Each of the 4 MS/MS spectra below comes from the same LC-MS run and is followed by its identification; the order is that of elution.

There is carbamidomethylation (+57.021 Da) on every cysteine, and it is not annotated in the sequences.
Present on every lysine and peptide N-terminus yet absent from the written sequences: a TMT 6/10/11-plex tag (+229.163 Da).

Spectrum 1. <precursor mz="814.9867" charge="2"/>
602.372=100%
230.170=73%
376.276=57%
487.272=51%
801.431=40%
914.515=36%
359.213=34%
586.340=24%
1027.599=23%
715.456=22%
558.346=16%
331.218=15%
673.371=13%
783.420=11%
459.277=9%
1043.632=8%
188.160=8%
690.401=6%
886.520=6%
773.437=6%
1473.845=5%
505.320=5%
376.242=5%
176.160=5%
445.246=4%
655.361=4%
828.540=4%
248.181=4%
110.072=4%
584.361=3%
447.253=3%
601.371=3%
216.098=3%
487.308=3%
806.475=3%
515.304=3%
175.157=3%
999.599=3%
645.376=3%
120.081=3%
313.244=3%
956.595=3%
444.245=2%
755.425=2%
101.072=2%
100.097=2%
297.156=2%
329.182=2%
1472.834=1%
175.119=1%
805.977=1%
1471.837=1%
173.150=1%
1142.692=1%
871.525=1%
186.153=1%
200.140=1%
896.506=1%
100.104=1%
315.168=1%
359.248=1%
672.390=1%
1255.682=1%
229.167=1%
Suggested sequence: EQVSQLLPEK
Confidence in the match: 99%
Alternative assignments: -
Precursor error: +2.3 ppm; Taxon: Mus musculus
Annotated peaks: 376.276: y1; 505.320: y2; 602.372: y3; 715.456: y4; 828.540: y5; 956.595: y6; 1043.632: y7; 1142.692: y8; 359.213: b1; 487.272: b2; 586.340: b3; 673.371: b4; 801.431: b5; 914.515: b6; 1027.599: b7; 359.248: y1-17; 487.308: y2-18; 584.361: y3-18; 655.361: b4-18; 783.420: b5-18; 896.506: b6-18; 331.218: a1; 459.277: a2; 558.346: a3; 645.376: a4; 773.437: a5; 886.520: a6; 999.599: a7; 805.977: p-18^2; 806.475: p-17^2; 216.098: int(SQ); 297.156: int(QVS-18); 315.168: int(QVS); 329.182: int(SQL); 101.072: Q immonium; 230.170: cleaved tag

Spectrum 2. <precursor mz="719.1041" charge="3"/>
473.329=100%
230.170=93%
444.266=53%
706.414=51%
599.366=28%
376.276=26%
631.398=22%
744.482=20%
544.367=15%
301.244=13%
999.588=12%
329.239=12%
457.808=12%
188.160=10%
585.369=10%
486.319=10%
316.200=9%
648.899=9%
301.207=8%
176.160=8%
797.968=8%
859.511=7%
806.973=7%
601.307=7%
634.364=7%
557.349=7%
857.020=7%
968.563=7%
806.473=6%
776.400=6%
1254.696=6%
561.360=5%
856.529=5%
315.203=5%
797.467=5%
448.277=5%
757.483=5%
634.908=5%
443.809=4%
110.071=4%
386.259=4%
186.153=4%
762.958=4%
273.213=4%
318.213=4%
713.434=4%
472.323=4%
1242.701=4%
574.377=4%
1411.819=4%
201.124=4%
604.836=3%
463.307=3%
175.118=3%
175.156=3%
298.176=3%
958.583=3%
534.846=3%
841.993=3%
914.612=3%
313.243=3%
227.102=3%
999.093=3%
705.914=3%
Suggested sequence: VDLKGPEVDISAPK
Confidence in the match: 99%
Alternative assignments: -
Precursor error: +1.7 ppm; Taxon: Mus musculus
Annotated peaks: 376.276: y1; 473.329: y2; 544.367: y3; 631.398: y4; 316.200: y4^2; 744.482: y5; 859.511: y6; 958.583: y7; 856.529: y12^2; 329.239: b1; 444.266: b2; 557.349: b3; 914.612: b4; 457.808: b4^2; 486.319: b5^2; 534.846: b6^2; 599.366: b7^2; 648.899: b8^2; 1411.819: b9; 706.414: b9^2; 762.958: b10^2; 806.473: b11^2; 841.993: b12^2; 797.467: b11-18^2; 301.244: a1; 713.434: p-17^3; 201.124: int(IS); 227.102: int(PE); 230.170: cleaved tag; 797.968: b11-18^2 M+1; 806.973: b11^2 M+1

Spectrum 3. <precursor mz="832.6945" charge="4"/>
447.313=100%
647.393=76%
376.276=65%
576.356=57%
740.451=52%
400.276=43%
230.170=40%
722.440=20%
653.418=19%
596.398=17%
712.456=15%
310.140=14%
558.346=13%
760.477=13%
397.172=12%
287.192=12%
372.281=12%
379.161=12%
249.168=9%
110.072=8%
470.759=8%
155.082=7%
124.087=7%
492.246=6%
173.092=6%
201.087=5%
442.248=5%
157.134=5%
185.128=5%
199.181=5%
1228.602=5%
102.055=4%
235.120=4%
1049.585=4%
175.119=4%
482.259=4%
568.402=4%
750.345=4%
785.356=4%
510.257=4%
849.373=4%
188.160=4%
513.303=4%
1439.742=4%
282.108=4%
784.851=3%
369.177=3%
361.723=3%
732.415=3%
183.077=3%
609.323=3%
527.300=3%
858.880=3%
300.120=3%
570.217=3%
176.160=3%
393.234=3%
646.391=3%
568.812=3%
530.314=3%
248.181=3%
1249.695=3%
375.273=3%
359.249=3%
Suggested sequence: GLPVGSPPDSIVSPHHTSEDSELIAEAK
Confidence in the match: 90%
Alternative assignments: -
Precursor error: +2.7 ppm; Taxon: Mus musculus
Annotated peaks: 376.276: y1; 447.313: y2; 576.356: y3; 647.393: y4; 760.477: y5; 287.192: b1; 400.276: b2; 596.398: b4; 653.418: b5; 740.451: b6; 1049.585: b9; 1249.695: b11; 359.249: y1-17; 558.346: y3-18; 722.440: b6-18; 372.281: a2; 568.402: a4; 712.456: a6; 157.134: int(IA-28); 173.092: int(AE-28); 183.077: int(AE-18); 185.128: int(IA); 201.087: int(AE); 235.120: int(PH); 282.108: int(PDS-18); 300.120: int(PDS); 310.140: int(PPD); 397.172: int(SPPD); 510.257: int(PPDSI); 609.323: int(PPDSIV); 102.055: E immonium; 110.072: H immonium; 230.170: cleaved tag

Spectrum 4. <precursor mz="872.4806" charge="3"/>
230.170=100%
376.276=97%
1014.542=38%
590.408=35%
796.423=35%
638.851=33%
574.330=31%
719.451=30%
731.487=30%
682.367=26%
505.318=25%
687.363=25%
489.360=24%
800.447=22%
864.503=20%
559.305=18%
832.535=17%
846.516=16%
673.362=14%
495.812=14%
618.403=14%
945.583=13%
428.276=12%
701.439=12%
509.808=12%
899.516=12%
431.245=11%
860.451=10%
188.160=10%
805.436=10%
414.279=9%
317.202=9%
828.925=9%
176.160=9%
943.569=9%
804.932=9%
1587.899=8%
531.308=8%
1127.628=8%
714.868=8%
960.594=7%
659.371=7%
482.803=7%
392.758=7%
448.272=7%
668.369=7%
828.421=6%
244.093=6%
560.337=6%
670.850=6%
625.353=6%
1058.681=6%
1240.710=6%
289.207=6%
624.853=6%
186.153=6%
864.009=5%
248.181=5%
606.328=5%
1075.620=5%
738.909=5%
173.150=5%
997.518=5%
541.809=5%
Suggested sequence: M[+15.9949]KNAYEESLDQLETLK
Confidence in the match: 99%
Alternative assignments: -
Precursor error: +2.6 ppm; Taxon: Mus musculus
Annotated peaks: 376.276: y1; 489.360: y2; 590.408: y3; 719.451: y4; 832.535: y5; 960.594: y6; 1075.620: y7; 541.809: b5^2; 606.328: b6^2; 670.850: b7^2; 828.421: b10^2; 701.439: y4-18; 943.569: y6-17; 230.170: cleaved tag; 828.925: b10^2 M+1

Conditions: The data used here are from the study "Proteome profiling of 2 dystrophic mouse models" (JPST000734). The sample comes from Mus musculus. The proteins were cleaved with trypsin. Tandem mass spectra were obtained on Q Exactive by means of HCD fragmentation.